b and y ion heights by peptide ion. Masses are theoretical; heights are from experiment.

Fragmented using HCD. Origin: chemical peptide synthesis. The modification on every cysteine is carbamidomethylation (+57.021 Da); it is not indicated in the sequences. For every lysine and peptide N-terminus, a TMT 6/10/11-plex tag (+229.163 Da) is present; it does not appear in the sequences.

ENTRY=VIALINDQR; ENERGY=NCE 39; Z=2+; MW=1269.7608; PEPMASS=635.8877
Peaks
175.119 = 160 "y(1)", 303.178 = 999 "y(2)", 329.239 = 320 "b(1)", 418.204 = 10 "y(3)", 442.323 = 150 "b(2)"
513.360 = 220 "b(3)", 532.247 = 10 "y(4)", 626.444 = 180 "b(4)", 645.331 = 10 "y(5)", 739.528 = 40 "b(5)"
758.416 = 20 "y(6)", 829.453 = 40 "y(7)", 853.571 = 10 "b(6)", 942.537 = 50 "y(8)", 968.598 = 60 "b(7)"
//

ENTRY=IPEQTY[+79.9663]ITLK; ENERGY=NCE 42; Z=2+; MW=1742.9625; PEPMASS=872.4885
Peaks
343.254 = 669 "b(1)", 376.276 = 999 "y(1)", 489.360 = 330 "y(2)", 569.350 = 90 "b(3)", 590.407 = 330 "y(3)"
697.408 = 80 "b(4)", 703.492 = 130 "y(4)", 798.456 = 40 "b(5)", 946.521 = 60 "y(5)", 1041.486 = 30 "b(6)"
1047.569 = 60 "y(6)", 1401.723 = 50 "y(9)"
//

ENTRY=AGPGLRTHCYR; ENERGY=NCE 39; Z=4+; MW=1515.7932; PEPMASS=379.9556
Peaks
175.119 = 270 "y(1)", 301.207 = 380 "b(1)", 318.140 = 40 "y(4)²⁺", 338.182 = 180 "y(2)", 358.229 = 999 "b(2)"
368.663 = 20 "y(5)²⁺", 387.198 = 20 "y(9)³⁺", 391.248 = 180 "b(6)²⁺", 441.772 = 50 "b(7)²⁺", 446.714 = 40 "y(6)²⁺"
498.213 = 290 "y(3)", 503.256 = 70 "y(7)²⁺", 510.301 = 40 "b(8)²⁺", 512.303 = 100 "b(4)", 531.767 = 430 "y(8)²⁺"
580.293 = 30 "y(9)²⁺", 608.804 = 30 "y(10)²⁺", 625.387 = 20 "b(5)", 635.272 = 80 "y(4)", 736.320 = 100 "y(5)"
//

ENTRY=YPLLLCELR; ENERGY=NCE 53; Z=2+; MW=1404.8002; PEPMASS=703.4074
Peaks
175.119 = 999 "y(1)", 288.203 = 599 "y(2)", 393.234 = 929 "b(1)", 417.246 = 70 "y(3)", 490.286 = 220 "b(2)"
577.276 = 40 "y(4)", 603.370 = 490 "b(3)", 690.360 = 40 "y(5)", 716.454 = 180 "b(4)", 803.444 = 40 "y(6)"
829.539 = 20 "b(5)", 1013.581 = 30 "y(8)"
//

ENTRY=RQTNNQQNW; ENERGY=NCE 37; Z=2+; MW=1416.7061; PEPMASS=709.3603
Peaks
205.097 = 340 "y(1)", 319.140 = 220 "y(2)", 365.214 = 160 "b(4)²⁺", 386.271 = 260 "b(1)", 422.235 = 490 "b(5)²⁺"
486.265 = 729 "b(6)²⁺", 550.294 = 999 "b(7)²⁺", 607.315 = 659 "b(8)²⁺", 615.378 = 130 "b(3)", 729.421 = 330 "b(4)"
843.463 = 759 "b(5)", 971.522 = 769 "b(6)", 1099.581 = 360 "b(7)", 1213.624 = 210 "b(8)"
//

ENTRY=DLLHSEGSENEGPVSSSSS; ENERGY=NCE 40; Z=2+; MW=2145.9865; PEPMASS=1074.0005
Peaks
106.050 = 10 "y(1)", 193.082 = 70 "y(2)", 280.114 = 30 "y(3)", 345.197 = 589 "b(1)", 458.281 = 719 "b(2)"
571.365 = 999 "b(3)", 599.301 = 110 "b(9)²⁺", 650.299 = 20 "y(7)", 656.323 = 150 "b(10)²⁺", 707.321 = 30 "y(8)"
708.424 = 420 "b(4)", 720.844 = 70 "b(11)²⁺", 749.355 = 90 "b(12)²⁺", 795.456 = 130 "b(5)", 797.881 = 20 "b(13)²⁺"
924.499 = 90 "b(6)", 981.520 = 60 "b(7)", 1068.552 = 30 "b(8)", 1197.595 = 40 "b(9)", 1311.638 = 40 "b(10)"
1440.680 = 20 "b(11)", 1497.702 = 20 "b(12)"
//

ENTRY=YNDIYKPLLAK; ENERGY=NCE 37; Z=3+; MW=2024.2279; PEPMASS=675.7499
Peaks
376.276 = 999 "y(1)", 393.234 = 154 "b(1)", 447.313 = 384 "y(2)", 560.397 = 230 "y(3)", 564.399 = 154 "y(6)²⁺"
622.303 = 692 "b(3)", 628.358 = 845 "b(6)²⁺", 645.931 = 154 "y(7)²⁺", 673.481 = 77 "y(4)", 702.473 = 461 "y(8)²⁺"
733.426 = 307 "b(8)²⁺", 735.387 = 154 "b(4)", 770.534 = 922 "y(5)", 789.968 = 154 "b(9)²⁺", 817.008 = 230 "y(10)²⁺"
825.487 = 77 "b(10)²⁺"
//